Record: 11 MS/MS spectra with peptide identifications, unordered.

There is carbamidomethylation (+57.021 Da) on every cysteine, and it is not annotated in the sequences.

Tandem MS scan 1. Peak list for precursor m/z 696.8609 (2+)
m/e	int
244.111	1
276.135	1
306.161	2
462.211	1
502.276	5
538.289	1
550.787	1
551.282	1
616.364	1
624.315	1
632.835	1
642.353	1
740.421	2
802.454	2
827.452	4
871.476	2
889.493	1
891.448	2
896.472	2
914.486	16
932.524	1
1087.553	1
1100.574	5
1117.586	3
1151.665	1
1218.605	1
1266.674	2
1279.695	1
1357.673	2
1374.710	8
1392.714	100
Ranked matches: {"GAFWSSVRPVMR": "99%"}
Protein match: Mitochondria-eating protein (Spata18, Q0P557)
Labelled peaks:
306.161 → y(2)
502.276 → y(4)
1117.586 → y(9)
632.835 → y(10)^2+
276.135 → b(3)
462.211 → b(4)
891.448 → b(8)
1087.553 → b(10)
1218.605 → b(11)
740.421 → y(6)-NH3
827.452 → y(7)-NH3
914.486 → y(8)-NH3
1100.574 → y(9)-NH3
550.787 → y(9)-NH3^2+
624.315 → y(10)-NH3^2+
1392.714 → p

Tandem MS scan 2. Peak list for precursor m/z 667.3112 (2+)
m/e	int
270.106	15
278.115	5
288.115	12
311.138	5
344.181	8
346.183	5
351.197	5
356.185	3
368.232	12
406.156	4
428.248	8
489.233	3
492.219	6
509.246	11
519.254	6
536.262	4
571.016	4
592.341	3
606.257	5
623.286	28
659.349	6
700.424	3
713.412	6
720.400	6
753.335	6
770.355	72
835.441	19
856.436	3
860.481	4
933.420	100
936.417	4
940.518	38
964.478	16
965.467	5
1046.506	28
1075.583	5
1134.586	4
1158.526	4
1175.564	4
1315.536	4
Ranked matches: {"GTELYFNYGNR": "99%"}
Protein match: Macrophage mannose receptor 1 (Mrc1, Q61830)
Labelled peaks:
346.183 → y(3)
509.246 → y(4)
623.286 → y(5)
770.355 → y(6)
933.420 → y(7)
1046.506 → y(8)
288.115 → b(3)
492.219 → y(4)-NH3
606.257 → y(5)-NH3
753.335 → y(6)-NH3
1158.526 → y(9)-NH3
270.106 → b(3)-H2O
278.115 → internal NY
311.138 → internal YF
344.181 → internal TEL

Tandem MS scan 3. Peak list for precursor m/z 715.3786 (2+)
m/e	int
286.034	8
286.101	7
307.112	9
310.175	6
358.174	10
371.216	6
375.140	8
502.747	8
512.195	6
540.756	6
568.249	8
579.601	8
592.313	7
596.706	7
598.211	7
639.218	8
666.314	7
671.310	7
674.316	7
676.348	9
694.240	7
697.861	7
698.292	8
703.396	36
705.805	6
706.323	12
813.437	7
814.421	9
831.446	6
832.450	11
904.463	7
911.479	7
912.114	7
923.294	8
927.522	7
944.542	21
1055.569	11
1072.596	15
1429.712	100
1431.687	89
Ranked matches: {"EVEQLQALEDKK": "90%"}
Labelled peaks:
703.396 → y(6)
944.542 → y(8)
1072.596 → y(9)
911.479 → b(8)
813.437 → y(7)-H2O
814.421 → y(7)-NH3
1055.569 → y(9)-NH3
592.313 → y(10)-H2O^2+

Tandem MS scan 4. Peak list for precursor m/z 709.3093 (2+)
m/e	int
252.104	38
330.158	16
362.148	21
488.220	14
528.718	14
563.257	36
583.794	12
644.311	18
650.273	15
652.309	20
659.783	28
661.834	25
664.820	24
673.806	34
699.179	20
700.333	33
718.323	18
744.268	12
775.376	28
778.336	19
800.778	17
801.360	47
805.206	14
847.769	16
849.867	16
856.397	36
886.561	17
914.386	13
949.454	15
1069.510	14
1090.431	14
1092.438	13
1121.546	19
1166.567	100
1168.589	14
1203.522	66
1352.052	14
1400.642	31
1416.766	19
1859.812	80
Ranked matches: {"VDLCETHCLDR": "99%"}
Protein match: IQ and AAA domain-containing protein 1-like (Iqca1l, A6H690)
Labelled peaks:
563.257 → y(4)
700.333 → y(5)
801.360 → y(6)
1090.431 → y(8)
1203.522 → y(9)
659.783 → y(10)^2+
488.220 → b(4)

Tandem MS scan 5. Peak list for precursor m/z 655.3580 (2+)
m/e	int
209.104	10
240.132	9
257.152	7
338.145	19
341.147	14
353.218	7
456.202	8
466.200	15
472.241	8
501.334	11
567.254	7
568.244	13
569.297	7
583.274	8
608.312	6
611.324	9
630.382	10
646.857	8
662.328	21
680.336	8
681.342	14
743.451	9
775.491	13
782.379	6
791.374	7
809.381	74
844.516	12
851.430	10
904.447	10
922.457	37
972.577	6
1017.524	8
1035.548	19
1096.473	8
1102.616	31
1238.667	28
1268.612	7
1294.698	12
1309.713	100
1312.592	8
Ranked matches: {"AHEQTLEIIQK": "99%"}
Protein match: Spermatogenesis associated 31 subfamily D, member 1D (Spata31d1d, E9Q5W2)
Labelled peaks:
501.334 → y(4)
630.382 → y(5)
844.516 → y(7)
972.577 → y(8)
1238.667 → y(10)
209.104 → b(2)
338.145 → b(3)
466.200 → b(4)
567.254 → b(5)
680.336 → b(6)
809.381 → b(7)
922.457 → b(8)
1035.548 → b(9)
611.324 → y(10)-NH3^2+
662.328 → b(6)-H2O
791.374 → b(7)-H2O
904.447 → b(8)-H2O
1017.524 → b(9)-H2O
646.857 → p-NH3^2+
1309.713 → p
472.241 → internal EQTL

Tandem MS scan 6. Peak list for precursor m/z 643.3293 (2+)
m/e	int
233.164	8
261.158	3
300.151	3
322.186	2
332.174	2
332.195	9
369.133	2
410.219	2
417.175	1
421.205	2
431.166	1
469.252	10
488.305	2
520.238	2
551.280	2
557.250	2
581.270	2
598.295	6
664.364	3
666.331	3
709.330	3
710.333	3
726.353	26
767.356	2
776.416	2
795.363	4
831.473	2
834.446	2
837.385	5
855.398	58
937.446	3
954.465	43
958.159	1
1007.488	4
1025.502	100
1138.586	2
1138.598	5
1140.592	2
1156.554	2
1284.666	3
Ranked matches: {"FIAVEQEFFR": "99%"}
Protein match: Epididymis-specific alpha-mannosidase (Man2b2, O54782)
Labelled peaks:
322.186 → y(2)
469.252 → y(3)
598.295 → y(4)
726.353 → y(5)
855.398 → y(6)
954.465 → y(7)
1025.502 → y(8)
1138.586 → y(9)
261.158 → b(2)
332.195 → b(3)
581.270 → y(4)-NH3
709.330 → y(5)-NH3
837.385 → y(6)-H2O
1007.488 → y(8)-H2O
233.164 → a(2)

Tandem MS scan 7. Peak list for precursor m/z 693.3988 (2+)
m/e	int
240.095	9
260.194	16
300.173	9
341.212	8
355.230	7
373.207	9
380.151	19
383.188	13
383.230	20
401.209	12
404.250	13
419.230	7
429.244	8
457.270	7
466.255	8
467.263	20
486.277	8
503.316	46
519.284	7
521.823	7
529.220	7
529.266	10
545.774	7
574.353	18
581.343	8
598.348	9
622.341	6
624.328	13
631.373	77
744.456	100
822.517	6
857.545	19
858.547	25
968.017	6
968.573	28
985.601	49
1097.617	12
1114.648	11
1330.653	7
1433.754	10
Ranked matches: {"SALEQLLGAVGSLK": "99%"}
Protein match: Transmembrane protein 176B (Tmem176b, Q9R1Q6)
Labelled peaks:
260.194 → y(2)
404.250 → y(4)
503.316 → y(5)
574.353 → y(6)
631.373 → y(7)
744.456 → y(8)
857.545 → y(9)
985.601 → y(10)
1114.648 → y(11)
401.209 → b(4)
529.266 → b(5)
968.573 → y(10)-NH3
1097.617 → y(11)-NH3
383.188 → b(4)-H2O
624.328 → b(6)-H2O
373.207 → a(4)

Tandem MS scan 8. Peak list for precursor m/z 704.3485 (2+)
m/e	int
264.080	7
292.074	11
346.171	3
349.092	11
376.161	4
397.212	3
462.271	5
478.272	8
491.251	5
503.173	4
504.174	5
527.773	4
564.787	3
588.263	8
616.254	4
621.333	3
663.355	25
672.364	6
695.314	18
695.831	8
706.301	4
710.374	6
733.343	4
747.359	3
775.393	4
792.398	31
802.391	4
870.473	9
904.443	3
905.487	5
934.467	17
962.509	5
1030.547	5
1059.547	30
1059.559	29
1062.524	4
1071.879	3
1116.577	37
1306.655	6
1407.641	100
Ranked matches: {"TPFQPM(+15.99)LDSSIR": "90%"}
Protein match: Tensin-1 (Tns1, E9Q0S6)
Labelled peaks:
462.271 → y(4)
934.467 → y(8)
1062.524 → y(9)
1306.655 → y(11)
346.171 → b(3)
672.364 → y(6)-H2O
870.473 → y(8)-CH4SO
695.831 → p-NH3^2+

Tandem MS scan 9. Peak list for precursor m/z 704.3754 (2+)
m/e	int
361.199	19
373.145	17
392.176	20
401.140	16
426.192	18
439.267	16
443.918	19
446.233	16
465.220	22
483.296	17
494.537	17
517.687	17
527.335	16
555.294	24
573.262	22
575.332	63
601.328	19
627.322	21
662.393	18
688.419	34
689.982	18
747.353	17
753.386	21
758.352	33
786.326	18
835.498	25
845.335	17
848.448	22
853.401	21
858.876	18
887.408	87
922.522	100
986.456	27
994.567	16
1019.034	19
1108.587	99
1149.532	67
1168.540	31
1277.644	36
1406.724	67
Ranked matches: {"IWDASFLTLVDK": "90%"}
Protein match: Protein NEDD1 (Nedd1, P33215)
Labelled peaks:
575.332 → y(5)
688.419 → y(6)
835.498 → y(7)
922.522 → y(8)
1108.587 → y(10)
573.262 → b(5)
1277.644 → y(11)-NH3

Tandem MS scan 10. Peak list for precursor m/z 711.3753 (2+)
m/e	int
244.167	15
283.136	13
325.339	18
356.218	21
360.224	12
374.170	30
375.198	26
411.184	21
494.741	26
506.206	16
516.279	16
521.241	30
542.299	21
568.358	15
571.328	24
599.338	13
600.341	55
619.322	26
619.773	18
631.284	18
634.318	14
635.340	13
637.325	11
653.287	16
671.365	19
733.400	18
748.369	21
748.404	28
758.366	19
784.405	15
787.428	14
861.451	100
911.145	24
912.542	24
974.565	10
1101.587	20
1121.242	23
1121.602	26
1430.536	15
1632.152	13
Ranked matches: {"NSVFLIEMLMPK": "90%"}
Protein match: Amine oxidase (Aoc1l3, Q6WIZ7)
Labelled peaks:
244.167 → y(2)
619.322 → y(5)
748.369 → y(6)
861.451 → y(7)
1121.602 → y(9)
283.136 → b(3)-H2O
356.218 → internal LIE
360.224 → internal VFL
374.170 → internal IEM

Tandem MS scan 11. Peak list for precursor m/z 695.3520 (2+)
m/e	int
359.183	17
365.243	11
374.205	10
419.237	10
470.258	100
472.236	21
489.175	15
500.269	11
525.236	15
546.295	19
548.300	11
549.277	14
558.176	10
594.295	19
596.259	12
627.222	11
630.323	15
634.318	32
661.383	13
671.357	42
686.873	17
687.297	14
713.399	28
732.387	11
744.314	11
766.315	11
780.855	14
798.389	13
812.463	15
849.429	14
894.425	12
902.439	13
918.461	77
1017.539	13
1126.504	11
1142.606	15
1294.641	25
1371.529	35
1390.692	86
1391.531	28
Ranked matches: {"EDKVWVYPPEK": "90%"}
Labelled peaks:
470.258 → y(4)
732.387 → y(6)
918.461 → y(7)
1017.539 → y(8)
472.236 → b(4)
500.269 → y(8)-H2O^2+
902.439 → b(7)-H2O

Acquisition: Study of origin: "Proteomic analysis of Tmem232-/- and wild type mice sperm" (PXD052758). Sample origin: Mus musculus. The digestion used trypsin. The spectra were recorded on timsTOF Pro. Multiply charged fragments may be listed at their singly charged m/z, since the data were charge-deconvoluted.